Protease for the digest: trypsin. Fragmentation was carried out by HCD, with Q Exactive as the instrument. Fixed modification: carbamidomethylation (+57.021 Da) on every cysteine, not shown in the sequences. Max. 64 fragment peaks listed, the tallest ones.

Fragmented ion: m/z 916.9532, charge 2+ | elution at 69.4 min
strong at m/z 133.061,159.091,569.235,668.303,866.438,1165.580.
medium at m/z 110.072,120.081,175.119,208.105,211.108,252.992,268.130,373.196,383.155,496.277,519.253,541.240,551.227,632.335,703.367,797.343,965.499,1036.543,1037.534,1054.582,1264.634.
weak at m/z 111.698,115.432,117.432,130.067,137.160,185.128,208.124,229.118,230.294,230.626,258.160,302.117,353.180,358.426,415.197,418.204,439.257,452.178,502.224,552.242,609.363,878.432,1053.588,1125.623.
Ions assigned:
159.091 imm. W
175.119 y1
185.128 internal AL
211.108 b2
229.118 internal VE
268.130 b3
383.155 b4
415.197 internal WVE
418.204 y3
502.224 y4-NH3
519.253 y4
541.240 a5
551.227 b5-H2O
569.235 b5
632.335 y5
668.303 b6
703.367 y6
797.343 b7
866.438 y7
965.499 y8
1036.543 y9
1165.580 y10
1264.634 y11
Proposed peptide: LN[Ammonia-loss]GDWVEAVYALTQDR (0.40) or another sequence or form (0.60)
Neutral mass: 1831.892 Da